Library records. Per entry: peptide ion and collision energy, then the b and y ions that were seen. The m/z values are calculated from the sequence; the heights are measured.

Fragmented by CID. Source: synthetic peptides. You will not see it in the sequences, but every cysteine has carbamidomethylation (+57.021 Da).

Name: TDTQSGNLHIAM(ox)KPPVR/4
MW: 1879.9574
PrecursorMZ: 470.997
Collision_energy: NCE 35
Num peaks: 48
175.119 1 y1
186.124 1 y3++
199.467 1 y5+++
217.082 9 b2
234.650 5 y4++
272.158 1 y7+++
274.187 1 y2
309.853 1 y8+++
318.130 2 b3
355.539 4 y9+++
371.240 3 y3
372.215 2 y6++
393.234 2 y10+++
431.248 2 y11+++
446.188 5 b4
450.255 23 y12+++
464.276 9 y8++
468.293 1 y4
477.717 1 b9++
479.266 8 y13+++
504.249 1 b14+++
521.952 11 y14+++
532.805 6 y9++
533.220 6 b5
536.600 1 b15+++
555.635 100 y15+++
569.623 2 b16+++
569.778 2 b11++
589.347 7 y10++
590.242 6 b6
593.977 11 y16+++
596.388 1 y5
643.296 1 b12++
646.369 1 y11++
674.880 2 y12++
704.285 1 b7
707.343 1 b13++
718.396 11 y13++
743.423 1 y6
755.870 1 b14++
782.425 1 y14++
804.396 1 b15++
814.460 1 y7
817.369 1 b8
927.544 1 y8
954.428 1 b9
1138.549 1 b11
1285.584 1 b12

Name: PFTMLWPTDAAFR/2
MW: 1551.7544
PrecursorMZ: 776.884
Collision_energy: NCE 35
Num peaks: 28
245.128 3 b2
322.187 2 y2
340.672 1 y6++
346.176 12 b3
389.198 1 y7++
393.224 2 y3
464.262 34 y4
477.217 14 b4
482.238 1 y8++
579.289 3 y5
590.301 44 b5
604.300 1 y10++
654.824 1 y11++
680.336 4 y6
728.358 1 y12++
776.380 1 b6
777.389 1 y7
873.433 2 b7
963.468 100 y8
974.480 1 b8
1076.552 20 y9
1089.507 4 b9
1160.544 1 b10
1207.593 8 y10
1231.582 1 b11
1308.641 12 y11
1378.650 1 b12
1455.709 1 y12

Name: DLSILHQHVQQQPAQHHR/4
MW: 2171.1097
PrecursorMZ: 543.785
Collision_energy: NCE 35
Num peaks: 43
156.593 1 y2++
216.782 3 y5+++
291.819 3 y7+++
315.503 3 b8+++
324.670 5 y5++
334.506 2 y8+++
348.526 6 b9+++
404.222 7 b7++
410.215 10 y10+++
429.234 18 b4
433.898 6 b11+++
437.226 20 y7++
449.237 24 y3
472.751 45 b8++
498.587 11 y12+++
508.935 11 b13+++
522.285 18 b9++
532.615 8 b14+++
542.318 2 b5
565.284 23 y9++
575.301 8 b15+++
577.295 82 y4
614.818 55 y10++
666.673 41 b17+++
679.377 25 b6
683.348 55 y11++
686.368 27 y17+++
714.373 100 b12++
745.385 91 y6
747.377 51 y12++
762.900 8 b13++
798.418 16 b14++
807.436 15 b7
815.907 30 y13++
862.447 14 b15++
872.449 23 y14++
873.444 18 y7
930.977 7 b16++
944.495 13 b8
972.507 1 y16++
999.506 3 b17++
1001.502 6 y8
1043.563 2 b9

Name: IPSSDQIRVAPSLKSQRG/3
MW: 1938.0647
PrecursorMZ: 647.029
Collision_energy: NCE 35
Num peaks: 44
211.144 3 b2
224.119 1 y4++
232.140 1 y2
288.167 1 y5++
298.176 1 b3
360.199 1 y3
385.208 1 b4
388.225 2 y7++
436.751 11 y8++
447.231 12 y4
449.243 3 b8++
472.270 4 y9++
498.777 4 b9++
500.235 5 b5
521.804 2 y10++
534.296 13 b10++
575.326 8 y5
599.854 6 y11++
626.338 9 b12++
628.294 8 b6
656.396 3 y12++
682.880 3 b13++
688.410 2 y6
720.426 23 y13++
741.378 3 b7
746.928 6 b14++
775.442 4 y7
777.939 8 y14++
790.444 2 b15++
821.455 21 y15++
854.473 2 b16++
864.971 100 y16++
872.495 18 y8
897.479 2 b8
913.498 73 y17++
932.524 1 b17++
943.532 2 y9
996.547 1 b9
1042.600 1 y10
1067.584 5 b10
1164.637 1 b11
1251.669 1 b12
1311.786 1 y12
1364.753 1 b13

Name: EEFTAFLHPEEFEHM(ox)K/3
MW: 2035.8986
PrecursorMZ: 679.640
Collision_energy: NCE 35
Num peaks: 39
216.107 1 y3++
259.092 2 b2
280.628 1 y4++
294.148 1 y2
354.163 1 y5++
406.161 1 b3
418.684 1 y6++
431.207 1 y3
488.232 1 b8++
507.209 1 b4
531.732 7 y8++
536.759 1 b9++
560.250 13 y4
578.246 1 b5
600.261 20 y9++
601.280 4 b10++
656.803 34 y10++
665.801 1 b11++
707.318 7 y5
725.314 1 b6
730.337 100 y11++
739.335 1 b12++
765.856 65 y12++
803.857 1 b13++
816.380 40 y13++
836.361 1 y6
838.398 1 b7
872.386 1 b14++
889.914 25 y14++
945.904 1 b15++
965.403 1 y7
975.457 1 b8
1062.456 2 y8
1072.510 1 b9
1199.515 1 y9
1201.552 1 b10
1312.599 1 y10
1330.595 1 b11
1743.765 1 b14

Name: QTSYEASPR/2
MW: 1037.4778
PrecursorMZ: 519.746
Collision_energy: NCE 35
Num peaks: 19
175.119 3 y1
230.114 11 b2
272.172 53 y2
280.145 1 y5++
317.146 2 b3
359.204 98 y3
361.677 6 y6++
405.193 10 y7++
430.241 100 y4
455.717 1 y8++
480.209 6 b4
559.283 66 y5
609.251 4 b5
680.289 4 b6
722.347 14 y6
767.321 3 b7
809.379 35 y7
864.373 1 b8
910.427 2 y8

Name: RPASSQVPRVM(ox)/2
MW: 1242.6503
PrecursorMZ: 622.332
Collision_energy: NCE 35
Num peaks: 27
250.135 1 b5++
254.161 7 b2
265.122 8 y2
309.176 1 y5++
314.164 1 b6++
325.198 2 b3
363.698 2 b7++
412.225 3 b8++
412.230 3 b4
421.223 2 y3
460.237 1 y8++
490.275 100 b9++
499.262 8 b5
518.276 14 y4
539.809 60 b10++
544.282 7 y10++
617.344 1 y5
627.321 4 b6
726.389 69 b7
745.403 3 y6
823.442 2 b8
832.435 3 y7
919.467 5 y8
979.543 3 b9
990.504 5 y9
1078.612 8 b10
1087.556 38 y10